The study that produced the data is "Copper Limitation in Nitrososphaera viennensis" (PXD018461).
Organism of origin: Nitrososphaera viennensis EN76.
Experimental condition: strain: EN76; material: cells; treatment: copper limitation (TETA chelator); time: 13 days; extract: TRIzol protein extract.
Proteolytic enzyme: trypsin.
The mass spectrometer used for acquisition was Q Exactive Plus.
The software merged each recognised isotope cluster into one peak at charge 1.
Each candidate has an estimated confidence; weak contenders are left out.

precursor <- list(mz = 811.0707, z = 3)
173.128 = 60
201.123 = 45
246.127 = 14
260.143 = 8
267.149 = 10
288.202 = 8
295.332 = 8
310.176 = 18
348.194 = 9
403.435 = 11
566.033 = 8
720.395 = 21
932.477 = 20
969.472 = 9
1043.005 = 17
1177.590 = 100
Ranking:
- SLFFGDLSQMKPGTAEGFTEIR (confidence 60%)
Neutral mass: 2430.190 Da
Matched peaks:
173.128,a2
201.123,b2
260.143,int. MK
288.202,y2
348.194,b3
1177.590,y11